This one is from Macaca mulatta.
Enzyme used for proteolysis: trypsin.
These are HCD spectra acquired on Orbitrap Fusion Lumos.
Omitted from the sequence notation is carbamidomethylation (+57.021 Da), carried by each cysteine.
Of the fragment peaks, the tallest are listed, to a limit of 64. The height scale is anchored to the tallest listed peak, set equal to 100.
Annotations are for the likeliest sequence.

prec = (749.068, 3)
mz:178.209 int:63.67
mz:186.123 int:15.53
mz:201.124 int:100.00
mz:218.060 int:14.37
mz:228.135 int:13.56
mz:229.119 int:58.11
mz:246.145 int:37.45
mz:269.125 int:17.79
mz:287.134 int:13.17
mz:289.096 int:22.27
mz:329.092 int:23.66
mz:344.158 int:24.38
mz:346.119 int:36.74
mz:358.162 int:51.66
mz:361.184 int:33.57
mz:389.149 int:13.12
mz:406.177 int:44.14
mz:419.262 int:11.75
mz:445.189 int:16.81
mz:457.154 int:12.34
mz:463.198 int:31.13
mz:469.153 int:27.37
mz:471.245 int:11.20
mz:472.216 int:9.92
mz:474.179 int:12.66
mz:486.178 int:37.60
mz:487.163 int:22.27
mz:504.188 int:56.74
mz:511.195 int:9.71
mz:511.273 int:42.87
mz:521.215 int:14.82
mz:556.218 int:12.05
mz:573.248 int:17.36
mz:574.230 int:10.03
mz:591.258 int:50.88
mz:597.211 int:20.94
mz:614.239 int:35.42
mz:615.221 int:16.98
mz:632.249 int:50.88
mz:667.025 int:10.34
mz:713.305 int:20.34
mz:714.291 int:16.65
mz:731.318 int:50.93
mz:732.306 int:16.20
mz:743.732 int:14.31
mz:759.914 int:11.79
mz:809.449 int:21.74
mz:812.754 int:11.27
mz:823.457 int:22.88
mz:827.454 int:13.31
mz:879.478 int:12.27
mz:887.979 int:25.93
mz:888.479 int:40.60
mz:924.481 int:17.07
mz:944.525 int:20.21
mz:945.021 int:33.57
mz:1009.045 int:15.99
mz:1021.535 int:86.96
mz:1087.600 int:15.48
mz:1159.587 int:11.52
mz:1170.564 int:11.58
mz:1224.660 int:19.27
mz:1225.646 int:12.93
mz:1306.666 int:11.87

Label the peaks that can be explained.
419.262 -> y4, 809.449 -> y7, 924.481 -> y8, 1021.535 -> y9, 511.273 -> y9^2, 823.457 -> y14^2, 887.979 -> y15^2, 944.525 -> y16^2, 1009.045 -> y17^2, 229.119 -> b2, 358.162 -> b3, 471.245 -> b4, 827.454 -> b7, 1087.600 -> b9, 1224.660 -> b10, 201.124 -> a2, 888.479 -> y15^2 13C, 945.021 -> y16^2 13C

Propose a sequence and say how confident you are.
DLEIEKVLFHPDYNISGKK
P(correct): 0.99
Other contenders: none found

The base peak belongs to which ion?
m/z 201.124 corresponds to a2, i.e. the first 2 residues (DL), charge 1+, minus CO.

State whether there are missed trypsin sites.
2, on the C-terminal side of K6 and K18.

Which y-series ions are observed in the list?
y4, y7, y8, y9, y14, y15, y16 and y17.

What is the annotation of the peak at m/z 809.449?
The ion observed at m/z 809.449 is y7. It represents the last 7 residues (YNISGKK), charge 1+.